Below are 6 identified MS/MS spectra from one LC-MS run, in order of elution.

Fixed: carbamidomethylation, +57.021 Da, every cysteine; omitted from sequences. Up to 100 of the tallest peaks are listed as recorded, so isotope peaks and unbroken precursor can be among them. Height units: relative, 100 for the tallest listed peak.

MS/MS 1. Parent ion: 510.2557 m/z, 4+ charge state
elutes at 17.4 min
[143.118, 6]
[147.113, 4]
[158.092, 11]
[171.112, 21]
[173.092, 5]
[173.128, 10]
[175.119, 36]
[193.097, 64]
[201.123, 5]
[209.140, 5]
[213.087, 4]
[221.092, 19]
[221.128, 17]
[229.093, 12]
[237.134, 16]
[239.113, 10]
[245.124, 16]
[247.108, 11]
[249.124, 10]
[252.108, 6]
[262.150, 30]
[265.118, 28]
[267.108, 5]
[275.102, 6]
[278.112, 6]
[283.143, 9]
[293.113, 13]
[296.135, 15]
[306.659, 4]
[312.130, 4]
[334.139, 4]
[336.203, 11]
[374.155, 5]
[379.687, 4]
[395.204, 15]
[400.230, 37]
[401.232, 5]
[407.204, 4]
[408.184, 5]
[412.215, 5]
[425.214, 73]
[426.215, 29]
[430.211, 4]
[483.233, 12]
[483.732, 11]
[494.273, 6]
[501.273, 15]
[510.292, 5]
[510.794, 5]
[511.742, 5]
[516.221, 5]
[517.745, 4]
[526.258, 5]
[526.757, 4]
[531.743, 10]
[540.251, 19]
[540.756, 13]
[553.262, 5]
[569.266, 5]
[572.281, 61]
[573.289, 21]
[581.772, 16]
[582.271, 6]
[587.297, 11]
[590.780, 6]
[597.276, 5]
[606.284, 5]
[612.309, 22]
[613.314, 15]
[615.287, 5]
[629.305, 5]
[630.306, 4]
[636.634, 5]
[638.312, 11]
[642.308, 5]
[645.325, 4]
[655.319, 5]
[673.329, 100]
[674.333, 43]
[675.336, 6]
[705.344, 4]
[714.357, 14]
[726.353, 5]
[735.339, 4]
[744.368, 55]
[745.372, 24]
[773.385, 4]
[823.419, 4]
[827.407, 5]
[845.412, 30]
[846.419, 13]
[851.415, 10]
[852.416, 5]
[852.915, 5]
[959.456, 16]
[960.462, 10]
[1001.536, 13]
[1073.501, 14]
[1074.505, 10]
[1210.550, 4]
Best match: IGYGTHVVHNNTATFYSR picked at isotope +1 - 0.99
Mods: none | Stretches of unproven order: I1-G2, Y3-T5
Identified fragments: 143.118 [a2], 158.092 [y1-NH3], 171.112 [b2], 173.092 [int(TA)], 175.119 [y1], 193.097 [int(GY-CO)], 209.140 [int(HV-CO)], 221.092 [int(GY)], 221.128 [int(TF-CO)], 229.093 [int(NN)], 237.134 [int(HV)], 239.113 [int(TH)], 245.124 [y2-NH3], 249.124 [int(TF)], 252.108 [int(HN)], 262.150 [y2], 278.112 [int(GYG)], 296.135 [int(GTH)], 336.203 [int(HVV)], 395.204 [int(GTHV)], 407.204 [y3-H2O], 408.184 [y3-NH3], 425.214 [y3], 426.215 [y3 iso1], 572.281 [y4], 573.289 [y4 iso1], 629.305 [b6], 630.306 [b6 iso1], 638.312 [b12-H2O(2+)], 655.319 [y11(2+)], 673.329 [y5], 674.333 [y5 iso1], 675.336 [y5 iso2], 726.353 [y6-H2O], 744.368 [y6], 745.372 [y6 iso1], 773.385 [y13(2+)], 827.407 [y7-H2O], 845.412 [y7], 846.419 [y7 iso1], 959.456 [y8], 960.462 [y8 iso1], 1073.501 [y9], 1074.505 [y9 iso1], 1210.550 [y10]

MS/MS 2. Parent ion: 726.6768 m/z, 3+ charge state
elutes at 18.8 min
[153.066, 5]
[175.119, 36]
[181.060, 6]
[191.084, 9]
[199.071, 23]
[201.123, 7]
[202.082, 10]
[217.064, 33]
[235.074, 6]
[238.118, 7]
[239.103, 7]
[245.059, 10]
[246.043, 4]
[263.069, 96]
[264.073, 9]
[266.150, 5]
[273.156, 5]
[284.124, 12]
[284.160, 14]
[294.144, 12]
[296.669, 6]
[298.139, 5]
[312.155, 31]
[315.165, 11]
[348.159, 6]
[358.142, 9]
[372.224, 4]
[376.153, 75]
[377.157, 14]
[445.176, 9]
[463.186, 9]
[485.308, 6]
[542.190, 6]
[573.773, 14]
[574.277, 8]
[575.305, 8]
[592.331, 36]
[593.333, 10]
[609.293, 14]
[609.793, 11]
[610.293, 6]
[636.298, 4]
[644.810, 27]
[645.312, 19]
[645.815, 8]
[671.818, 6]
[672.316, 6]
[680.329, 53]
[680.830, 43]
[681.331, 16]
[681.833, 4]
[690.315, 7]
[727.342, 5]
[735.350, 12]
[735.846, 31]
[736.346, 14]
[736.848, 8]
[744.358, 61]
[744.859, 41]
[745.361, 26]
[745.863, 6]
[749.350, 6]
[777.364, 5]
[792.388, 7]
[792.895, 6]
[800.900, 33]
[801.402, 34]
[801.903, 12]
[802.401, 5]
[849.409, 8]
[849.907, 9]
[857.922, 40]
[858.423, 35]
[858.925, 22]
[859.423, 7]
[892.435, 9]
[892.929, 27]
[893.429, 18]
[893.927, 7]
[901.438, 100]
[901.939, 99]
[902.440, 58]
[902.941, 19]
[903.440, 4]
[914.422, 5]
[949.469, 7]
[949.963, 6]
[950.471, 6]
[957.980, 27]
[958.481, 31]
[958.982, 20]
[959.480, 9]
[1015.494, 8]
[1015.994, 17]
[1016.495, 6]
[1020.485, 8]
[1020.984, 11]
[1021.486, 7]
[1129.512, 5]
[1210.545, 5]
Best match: M(ox)DLSNLQAAAGSAHSDNFRR picked at isotope +1 - 0.99
Mods: oxidation on M1 | Stretches of unproven order: G11-D16, N17-R19
Identified fragments: 175.119 [y1], 199.071 [b2-CH4SO], 201.123 [int(LS)], 202.082 [int(SN)], 235.074 [a2], 245.059 [b2-H2O], 263.069 [b2], 264.073 [b2 iso1], 296.669 [y4(2+)], 312.155 [b3-CH4SO], 315.165 [int(LSN)], 348.159 [a3], 358.142 [b3-H2O], 376.153 [b3], 377.157 [b3 iso1], 445.176 [b4-H2O], 463.186 [b4], 573.773 [y10(2+)], 574.277 [y10(2+) iso1], 575.305 [y4-NH3], 592.331 [y4], 593.333 [y4 iso1], 609.293 [y11(2+)], 609.793 [y11(2+) iso1], 610.293 [y11(2+) iso2], 636.298 [y12-NH3(2+)], 644.810 [y12(2+)], 645.312 [y12(2+) iso1], 645.815 [y12(2+) iso2], 671.818 [y13-NH3(2+)], 672.316 [y13-NH3(2+) iso1], 680.329 [y13(2+)], 680.830 [y13(2+) iso1], 681.331 [y13(2+) iso2], 681.833 [y13(2+) iso3], 690.315 [b6], 735.350 [y14-H2O(2+)], 735.846 [y14-H2O(2+) iso1], 736.346 [y14-H2O(2+) iso2], 736.848 [y14-H2O(2+) iso3], 744.358 [y14(2+)], 744.859 [y14(2+) iso1], 745.361 [y14(2+) iso2], 745.863 [y14(2+) iso3], 777.364 [y6-NH3], 792.388 [y15-NH3(2+)], 792.895 [y15-NH3(2+) iso1], 800.900 [y15(2+)], 801.402 [y15(2+) iso1], 801.903 [y15(2+) iso2], 802.401 [y15(2+) iso3], 849.409 [y16-NH3(2+)], 849.907 [y16-NH3(2+) iso1], 857.922 [y16(2+)], 858.423 [y16(2+) iso1], 858.925 [y16(2+) iso2], 859.423 [y16(2+) iso3], 892.435 [y17-H2O(2+)], 892.929 [y17-NH3(2+)], 893.429 [y17-NH3(2+) iso1], 893.927 [y17-NH3(2+) iso2], 901.438 [y17(2+)], 901.939 [y17(2+) iso1], 902.440 [y17(2+) iso2], 902.941 [y17(2+) iso3], 914.422 [y7-NH3], 949.469 [y18-NH3(2+)], 949.963 [y18-NH3(2+) iso1], 950.471 [y18-NH3(2+) iso2], 957.980 [y18(2+)], 958.481 [y18(2+) iso1], 958.982 [y18(2+) iso2], 959.480 [y18(2+) iso3], 1015.494 [y19(2+)], 1015.994 [y19(2+) iso1], 1016.495 [y19(2+) iso2], 1129.512 [y10-NH3]

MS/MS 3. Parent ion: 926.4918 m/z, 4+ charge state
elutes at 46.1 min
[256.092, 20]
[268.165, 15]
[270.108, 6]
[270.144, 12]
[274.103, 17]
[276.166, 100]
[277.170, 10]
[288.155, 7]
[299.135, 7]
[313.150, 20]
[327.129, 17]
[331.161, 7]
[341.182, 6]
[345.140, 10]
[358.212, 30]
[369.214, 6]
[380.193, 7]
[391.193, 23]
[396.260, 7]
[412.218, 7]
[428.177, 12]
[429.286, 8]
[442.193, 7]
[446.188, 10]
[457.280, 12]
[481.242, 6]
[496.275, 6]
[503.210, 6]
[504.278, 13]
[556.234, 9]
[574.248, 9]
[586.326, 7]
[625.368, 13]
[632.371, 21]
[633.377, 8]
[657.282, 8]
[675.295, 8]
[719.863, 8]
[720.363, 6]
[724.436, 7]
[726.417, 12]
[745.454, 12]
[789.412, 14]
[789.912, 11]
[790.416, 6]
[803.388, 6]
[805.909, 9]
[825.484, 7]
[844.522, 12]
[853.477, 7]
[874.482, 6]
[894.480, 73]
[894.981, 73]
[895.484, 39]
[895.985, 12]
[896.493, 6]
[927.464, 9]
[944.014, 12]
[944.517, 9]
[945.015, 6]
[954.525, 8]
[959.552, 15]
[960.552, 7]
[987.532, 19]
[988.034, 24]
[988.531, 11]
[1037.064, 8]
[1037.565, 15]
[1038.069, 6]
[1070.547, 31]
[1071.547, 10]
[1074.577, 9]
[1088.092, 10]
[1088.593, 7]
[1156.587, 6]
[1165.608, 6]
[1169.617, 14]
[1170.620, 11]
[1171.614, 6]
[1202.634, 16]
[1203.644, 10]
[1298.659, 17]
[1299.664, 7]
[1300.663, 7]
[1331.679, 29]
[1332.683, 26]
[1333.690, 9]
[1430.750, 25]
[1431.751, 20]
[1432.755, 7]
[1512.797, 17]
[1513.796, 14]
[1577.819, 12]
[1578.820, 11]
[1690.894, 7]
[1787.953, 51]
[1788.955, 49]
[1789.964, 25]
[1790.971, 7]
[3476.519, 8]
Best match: GDTATGATKPAVVETGATVSVPLFVEQDDVIKIDTR picked at isotope +2 - 0.99
Mods: none | Stretches of unproven order: G1-T3, P10-V12, T15-T18, T35-R36
Identified fragments: 256.092 [b3-H2O], 268.165 [int(PAV)], 270.144 [int(TVS-H2O)], 274.103 [b3], 276.166 [y2], 277.170 [y2 iso1], 288.155 [int(TVS)], 327.129 [b4-H2O], 331.161 [int(TATG)], 345.140 [b4], 358.212 [int(PLF)], 391.193 [y3], 396.260 [int(KPAV)], 428.177 [b5-H2O], 446.188 [b5], 457.280 [int(VPLF)], 496.275 [int(PAVVE)], 503.210 [b6], 504.278 [y4], 556.234 [b7-H2O], 574.248 [b7], 586.326 [int(PLFVE)], 632.371 [y5], 633.377 [y5 iso1], 657.282 [b8-H2O], 675.295 [b8], 719.863 [b16-H2O(2+)], 720.363 [b16-H2O(2+) iso1], 745.454 [y6], 789.412 [y13(2+)], 789.912 [y13(2+) iso1], 790.416 [y13(2+) iso2], 803.388 [b9], 805.909 [b18-H2O(2+)], 844.522 [y7], 894.480 [y15(2+)], 894.981 [y15(2+) iso1], 895.484 [y15(2+) iso2], 895.985 [y15(2+) iso3], 944.014 [y16(2+)], 944.517 [y16(2+) iso1], 945.015 [y16(2+) iso2], 959.552 [y8], 960.552 [y8 iso1], 987.532 [y17(2+)], 988.034 [y17(2+) iso1], 988.531 [y17(2+) iso2], 1037.064 [y18(2+)], 1037.565 [y18(2+) iso1], 1038.069 [y18(2+) iso2], 1070.547 [b12], 1071.547 [b12 iso1], 1074.577 [y9], 1169.617 [b13], 1170.620 [b13 iso1], 1171.614 [b13 iso2], 1202.634 [y10], 1203.644 [y10 iso1], 1298.659 [b14], 1299.664 [b14 iso1], 1300.663 [b14 iso2], 1331.679 [y11], 1332.683 [y11 iso1], 1333.690 [y11 iso2], 1430.750 [y12], 1431.751 [y12 iso1], 1432.755 [y12 iso2], 1577.819 [y13], 1578.820 [y13 iso1], 1690.894 [y14], 1787.953 [y15], 1788.955 [y15 iso1], 1789.964 [y15 iso2], 1790.971 [y15 iso3]

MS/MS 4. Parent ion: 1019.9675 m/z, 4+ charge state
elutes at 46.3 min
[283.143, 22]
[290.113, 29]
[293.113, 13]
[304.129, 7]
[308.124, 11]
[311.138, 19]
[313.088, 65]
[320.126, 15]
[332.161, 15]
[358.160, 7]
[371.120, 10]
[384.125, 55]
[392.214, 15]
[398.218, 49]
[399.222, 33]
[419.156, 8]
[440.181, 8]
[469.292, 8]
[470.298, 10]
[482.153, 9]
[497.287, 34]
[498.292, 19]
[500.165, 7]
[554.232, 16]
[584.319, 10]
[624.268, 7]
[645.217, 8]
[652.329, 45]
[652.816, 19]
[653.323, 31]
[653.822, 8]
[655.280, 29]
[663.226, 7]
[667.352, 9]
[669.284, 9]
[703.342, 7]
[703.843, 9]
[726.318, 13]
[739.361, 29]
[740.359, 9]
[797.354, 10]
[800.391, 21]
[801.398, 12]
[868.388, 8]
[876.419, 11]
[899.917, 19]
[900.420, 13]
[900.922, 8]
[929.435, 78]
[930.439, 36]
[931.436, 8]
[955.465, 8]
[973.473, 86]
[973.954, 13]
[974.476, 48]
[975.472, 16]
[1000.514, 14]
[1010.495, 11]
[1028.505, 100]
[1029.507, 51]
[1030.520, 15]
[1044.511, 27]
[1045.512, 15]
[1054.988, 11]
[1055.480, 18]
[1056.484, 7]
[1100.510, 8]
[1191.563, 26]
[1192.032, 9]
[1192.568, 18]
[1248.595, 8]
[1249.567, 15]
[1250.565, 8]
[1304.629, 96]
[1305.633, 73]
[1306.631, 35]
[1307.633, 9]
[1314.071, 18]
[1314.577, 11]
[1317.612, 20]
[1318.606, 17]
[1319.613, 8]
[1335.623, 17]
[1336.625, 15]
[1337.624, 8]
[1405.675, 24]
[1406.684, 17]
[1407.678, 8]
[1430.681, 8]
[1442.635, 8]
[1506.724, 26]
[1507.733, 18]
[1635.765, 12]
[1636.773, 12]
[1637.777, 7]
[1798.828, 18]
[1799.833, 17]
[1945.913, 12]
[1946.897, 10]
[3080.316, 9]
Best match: FLHVSTDEVYGSLEDDGTYFYETTPYAPHSPYSASK picked at isotope +3 - 0.99
Mods: none | Stretches of unproven order: F1-H3, T6-D7, L13-T18, P25-Y26, P31-Y32, S33-K36
Identified fragments: 283.143 [int(YF-CO)], 290.113 [int(YGS-H2O)], 293.113 [int(YE)], 308.124 [int(YGS)], 311.138 [int(YF)], 332.161 [int(PYA)], 358.160 [int(LED)], 392.214 [y4], 398.218 [b3], 440.181 [int(FYE)], 469.292 [a4], 497.287 [b4], 498.292 [b4 iso1], 584.319 [b5], 652.329 [y6], 652.816 [y12(2+)], 653.323 [y12(2+) iso1], 653.822 [y12(2+) iso2], 667.352 [b6-H2O], 703.342 [y13(2+)], 703.843 [y13(2+) iso1], 739.361 [y7], 740.359 [y7 iso1], 800.391 [b7], 801.398 [b7 iso1], 876.419 [y8], 899.917 [y16(2+)], 900.420 [y16(2+) iso1], 900.922 [y16(2+) iso2], 929.435 [b8], 930.439 [b8 iso1], 931.436 [b8 iso2], 955.465 [y9-H2O], 973.473 [y9], 974.476 [y9 iso1], 975.472 [y9 iso2], 1000.514 [a9], 1010.495 [b9-H2O], 1028.505 [b9], 1029.507 [b9 iso1], 1030.520 [b9 iso2], 1044.511 [y10], 1045.512 [y10 iso1], 1054.988 [y18(2+)], 1055.480 [y18(2+) iso1], 1191.563 [b10], 1192.568 [b10 iso1], 1248.595 [b11], 1304.629 [y12], 1305.633 [y12 iso1], 1306.631 [y12 iso2], 1307.633 [a12], 1317.612 [b12-H2O], 1318.606 [b12-H2O iso1], 1319.613 [b12-H2O iso2], 1335.623 [b12], 1336.625 [b12 iso1], 1337.624 [b12 iso2], 1405.675 [y13], 1406.684 [y13 iso1], 1407.678 [y13 iso2], 1506.724 [y14], 1507.733 [y14 iso1], 1635.765 [y15], 1636.773 [y15 iso1], 1637.777 [y15 iso2], 1798.828 [y16], 1799.833 [y16 iso1], 1945.913 [y17]

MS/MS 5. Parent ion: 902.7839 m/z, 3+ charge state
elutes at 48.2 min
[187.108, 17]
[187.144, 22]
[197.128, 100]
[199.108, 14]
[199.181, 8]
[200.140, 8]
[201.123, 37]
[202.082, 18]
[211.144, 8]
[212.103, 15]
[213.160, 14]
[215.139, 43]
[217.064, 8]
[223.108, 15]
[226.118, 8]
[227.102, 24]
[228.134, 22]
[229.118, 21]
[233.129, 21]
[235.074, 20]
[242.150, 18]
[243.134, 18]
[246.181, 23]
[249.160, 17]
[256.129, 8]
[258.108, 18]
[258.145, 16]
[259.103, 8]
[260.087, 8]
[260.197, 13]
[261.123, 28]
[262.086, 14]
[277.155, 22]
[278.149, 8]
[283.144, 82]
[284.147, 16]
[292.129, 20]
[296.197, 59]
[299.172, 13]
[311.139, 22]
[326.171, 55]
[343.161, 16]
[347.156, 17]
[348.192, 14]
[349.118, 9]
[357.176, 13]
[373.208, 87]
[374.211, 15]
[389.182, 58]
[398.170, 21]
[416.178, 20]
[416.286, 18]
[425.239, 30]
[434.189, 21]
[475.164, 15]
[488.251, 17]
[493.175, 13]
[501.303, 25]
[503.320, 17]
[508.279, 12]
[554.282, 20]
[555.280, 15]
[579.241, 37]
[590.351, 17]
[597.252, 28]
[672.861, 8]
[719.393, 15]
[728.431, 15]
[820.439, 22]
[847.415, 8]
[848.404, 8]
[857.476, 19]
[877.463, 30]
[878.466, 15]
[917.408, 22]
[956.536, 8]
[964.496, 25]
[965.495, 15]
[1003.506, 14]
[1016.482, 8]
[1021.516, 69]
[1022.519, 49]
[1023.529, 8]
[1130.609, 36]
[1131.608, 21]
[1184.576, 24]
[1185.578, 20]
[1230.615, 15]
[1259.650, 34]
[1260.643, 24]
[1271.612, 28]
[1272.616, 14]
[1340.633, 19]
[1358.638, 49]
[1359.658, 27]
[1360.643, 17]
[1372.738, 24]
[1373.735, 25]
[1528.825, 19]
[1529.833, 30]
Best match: FYSM(ox)NFEQLGVLESSVENLKPEK picked at isotope +2 - 0.95
Mods: oxidation on M4 | Stretches of unproven order: F1-Y2, M4-L9, G10-V11, N18-L19, P21-K23
Identified fragments: 187.108 [y3(2+)], 242.150 [y4-H2O(2+)], 258.145 [y2-H2O], 283.144 [a2], 284.147 [a2 iso1], 299.172 [int(QLG)], 311.139 [b2], 343.161 [int(VEN)], 349.118 [int(SM(ox)N)], 357.176 [int(ENL)], 373.208 [y3], 374.211 [y3 iso1], 398.170 [b3], 501.303 [y4], 728.431 [y6], 857.476 [y7], 956.536 [y8], 1130.609 [y10], 1131.608 [y10 iso1], 1259.650 [y11], 1260.643 [y11 iso1], 1372.738 [y12], 1373.735 [y12 iso1], 1528.825 [y14], 1529.833 [y14 iso1]
Probable co-eluting peptide: ITVPVEVEFM(ox)SVSSYGSGTESSGIVK, 3+, precursor 902.45. Ions: 215.139 [b2], 246.181 [y2], 416.286 [y4], 503.320 [y5], 590.351 [y6], 719.393 [y7], 820.439 [y8], 877.463 [y9], 964.496 [y10], 1021.516 [y11], 1184.576 [y12], 1271.612 [y13], 1358.638 [y14]

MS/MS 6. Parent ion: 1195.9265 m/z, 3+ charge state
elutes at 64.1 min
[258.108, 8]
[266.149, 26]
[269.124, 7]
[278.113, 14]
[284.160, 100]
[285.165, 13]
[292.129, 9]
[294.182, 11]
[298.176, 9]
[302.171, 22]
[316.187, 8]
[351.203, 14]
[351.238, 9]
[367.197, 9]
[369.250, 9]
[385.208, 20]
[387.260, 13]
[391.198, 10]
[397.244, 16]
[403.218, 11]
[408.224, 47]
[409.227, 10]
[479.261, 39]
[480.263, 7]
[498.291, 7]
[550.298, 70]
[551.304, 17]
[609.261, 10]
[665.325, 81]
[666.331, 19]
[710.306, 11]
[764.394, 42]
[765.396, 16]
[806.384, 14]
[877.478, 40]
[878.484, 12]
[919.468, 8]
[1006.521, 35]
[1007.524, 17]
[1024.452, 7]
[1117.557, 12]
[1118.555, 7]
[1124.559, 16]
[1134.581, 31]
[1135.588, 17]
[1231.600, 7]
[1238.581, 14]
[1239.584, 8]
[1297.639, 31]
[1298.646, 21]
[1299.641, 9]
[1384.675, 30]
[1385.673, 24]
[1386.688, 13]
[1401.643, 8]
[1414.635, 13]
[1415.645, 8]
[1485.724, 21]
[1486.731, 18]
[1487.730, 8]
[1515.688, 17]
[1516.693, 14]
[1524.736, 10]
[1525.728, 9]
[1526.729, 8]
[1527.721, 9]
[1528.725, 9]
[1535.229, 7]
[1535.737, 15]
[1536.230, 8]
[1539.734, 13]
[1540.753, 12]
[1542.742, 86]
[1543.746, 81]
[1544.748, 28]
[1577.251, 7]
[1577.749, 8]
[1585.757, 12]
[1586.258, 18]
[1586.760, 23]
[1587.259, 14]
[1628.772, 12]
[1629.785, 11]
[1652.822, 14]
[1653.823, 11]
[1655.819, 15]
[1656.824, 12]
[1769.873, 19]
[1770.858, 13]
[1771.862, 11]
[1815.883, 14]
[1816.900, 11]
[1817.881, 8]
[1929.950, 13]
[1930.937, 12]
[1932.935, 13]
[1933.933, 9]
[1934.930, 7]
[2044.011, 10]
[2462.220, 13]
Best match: ISTITGDAVEHPGNFLYNIGTSYQELVDAAGGFK picked at isotope +1 - 0.99
Mods: none | Stretches of unproven order: I1-T3, G6-H11, P12-F15, F33-K34
Identified fragments: 258.108 [int(QE)], 269.124 [int(PGN)], 278.113 [int(YN)], 284.160 [b3-H2O], 285.165 [b3-H2O iso1], 292.129 [int(YQ)], 294.182 [y2], 298.176 [int(TIT-H2O)], 302.171 [b3], 316.187 [int(TIT)], 351.203 [y3], 391.198 [y4-NH3], 397.244 [b4-H2O], 403.218 [int(STIT)], 408.224 [y4], 409.227 [y4 iso1], 479.261 [y5], 480.263 [y5 iso1], 498.291 [b5-H2O], 550.298 [y6], 551.304 [y6 iso1], 665.325 [y7], 666.331 [y7 iso1], 764.394 [y8], 765.396 [y8 iso1], 877.478 [y9], 878.484 [y9 iso1], 1006.521 [y10], 1007.524 [y10 iso1], 1117.557 [y11-NH3], 1118.555 [y11-NH3 iso1], 1124.559 [b11], 1134.581 [y11], 1135.588 [y11 iso1], 1297.639 [y12], 1298.646 [y12 iso1], 1299.641 [y12 iso2], 1384.675 [y13], 1385.673 [y13 iso1], 1386.688 [y13 iso2], 1485.724 [y14], 1486.731 [y14 iso1], 1487.730 [y14 iso2], 1524.736 [y15-H2O], 1525.728 [y15-H2O iso1], 1526.729 [y15-H2O iso2], 1527.721 [y15-H2O iso3], 1535.229 [y29(2+)], 1535.737 [y29(2+) iso1], 1536.230 [y29(2+) iso2], 1539.734 [b15], 1542.742 [y15], 1543.746 [y15 iso1], 1544.748 [y15 iso2], 1577.251 [y30-NH3(2+)], 1577.749 [y30-NH3(2+) iso1], 1585.757 [y30(2+)], 1586.258 [y30(2+) iso1], 1586.760 [y30(2+) iso2], 1587.259 [y30(2+) iso3], 1652.822 [b16], 1653.823 [b16 iso1], 1655.819 [y16], 1656.824 [y16 iso1], 1769.873 [y17], 1815.883 [b17], 1816.900 [b17 iso1], 1929.950 [b18], 1930.937 [b18 iso1], 1932.935 [y18], 1933.933 [y18 iso1], 1934.930 [y18 iso2]

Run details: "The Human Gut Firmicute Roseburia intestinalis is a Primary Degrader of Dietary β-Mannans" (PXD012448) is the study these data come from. Species sampled: Roseburia intestinalis L1-82. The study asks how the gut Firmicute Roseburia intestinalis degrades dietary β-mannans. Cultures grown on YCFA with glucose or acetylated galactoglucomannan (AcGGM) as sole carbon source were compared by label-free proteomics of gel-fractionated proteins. The sample: strain: L1-82; genome: PRJNA30005; medium: YCFA with 0.5% acetylated galactoglucomannan; time: mid-exponential phase. Peptides were produced with trypsin as the protease. The measurements used Q Exactive as the mass spectrometer and HCD for fragmentation.